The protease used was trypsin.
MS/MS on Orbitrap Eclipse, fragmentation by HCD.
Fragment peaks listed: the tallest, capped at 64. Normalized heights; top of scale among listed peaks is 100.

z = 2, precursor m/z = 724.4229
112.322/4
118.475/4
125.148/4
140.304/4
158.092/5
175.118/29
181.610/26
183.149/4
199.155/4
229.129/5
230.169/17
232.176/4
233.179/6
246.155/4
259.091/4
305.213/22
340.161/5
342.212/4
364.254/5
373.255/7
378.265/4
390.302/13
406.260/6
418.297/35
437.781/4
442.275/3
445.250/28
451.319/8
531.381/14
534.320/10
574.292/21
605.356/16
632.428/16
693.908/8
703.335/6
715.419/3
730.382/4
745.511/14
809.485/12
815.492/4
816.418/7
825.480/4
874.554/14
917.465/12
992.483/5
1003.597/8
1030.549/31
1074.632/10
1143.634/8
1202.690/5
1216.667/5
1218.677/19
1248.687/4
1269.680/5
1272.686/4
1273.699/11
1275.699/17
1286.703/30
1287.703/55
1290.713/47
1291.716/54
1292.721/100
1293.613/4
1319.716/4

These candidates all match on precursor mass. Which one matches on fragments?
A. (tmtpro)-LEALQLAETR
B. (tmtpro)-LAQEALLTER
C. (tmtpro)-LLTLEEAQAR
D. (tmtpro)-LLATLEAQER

C, peptide (tmtpro)-LLTLEEAQAR. Matched ions (b and y): 3 for A, 3 for B, 16 for C and 5 for D.

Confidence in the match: confident, 99%
Fragment annotation:
158.092 y1-NH3
175.118 y1
229.129 y2-NH3
246.155 y2
305.213 whole tag
390.302 a1
418.297 b1
445.250 y4
531.381 b2
574.292 y5
632.428 b3
703.335 y6
715.419 prec-H2O^2
745.511 b4
816.418 y7
874.554 b5
917.465 y8
1003.597 b6
1030.549 y9
1074.632 b7
1202.690 b8